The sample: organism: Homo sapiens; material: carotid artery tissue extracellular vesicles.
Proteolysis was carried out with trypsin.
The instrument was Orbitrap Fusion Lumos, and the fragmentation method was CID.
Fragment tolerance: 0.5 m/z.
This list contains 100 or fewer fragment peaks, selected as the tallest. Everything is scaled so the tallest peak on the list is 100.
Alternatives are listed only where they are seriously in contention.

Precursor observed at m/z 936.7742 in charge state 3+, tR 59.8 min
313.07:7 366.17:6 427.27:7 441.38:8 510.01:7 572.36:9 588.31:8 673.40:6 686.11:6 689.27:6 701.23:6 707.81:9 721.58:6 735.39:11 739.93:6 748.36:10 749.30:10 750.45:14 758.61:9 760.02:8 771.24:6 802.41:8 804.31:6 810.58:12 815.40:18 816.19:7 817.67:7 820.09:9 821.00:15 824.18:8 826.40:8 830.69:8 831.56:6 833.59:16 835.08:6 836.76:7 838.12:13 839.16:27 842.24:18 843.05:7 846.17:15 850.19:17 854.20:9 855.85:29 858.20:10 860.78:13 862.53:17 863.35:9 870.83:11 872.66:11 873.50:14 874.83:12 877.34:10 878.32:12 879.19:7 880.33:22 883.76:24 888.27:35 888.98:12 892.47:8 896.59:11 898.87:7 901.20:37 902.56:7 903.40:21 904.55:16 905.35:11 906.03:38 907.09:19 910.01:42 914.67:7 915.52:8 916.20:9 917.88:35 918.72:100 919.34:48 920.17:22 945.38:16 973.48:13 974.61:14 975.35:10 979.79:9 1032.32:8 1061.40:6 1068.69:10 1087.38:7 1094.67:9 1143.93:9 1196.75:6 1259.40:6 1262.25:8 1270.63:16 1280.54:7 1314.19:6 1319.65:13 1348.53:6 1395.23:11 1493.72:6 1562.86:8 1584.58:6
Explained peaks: 572.36 [y5], 701.23 [y6], 945.38 [y8], 1032.32 [y9], 1348.53 [y13], 833.59 [y16++], 918.72 [y18++], 975.35 [y19++], 973.48 [b10], 888.98 [b19++]
Leading candidate: LTLSGSDSVILGDTTTSGASDEEDGQPR
Certainty: 90%
Could also be: n/a
Modified residues: none
Calculated mass: 2807.2945 Da
Error: +2.2 ppm
Share of listed intensity explained: 15%
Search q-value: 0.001
Source protein: Serine incorporator 3 (SERINC3, Q13530)
Neutral mass: 2807.301 Da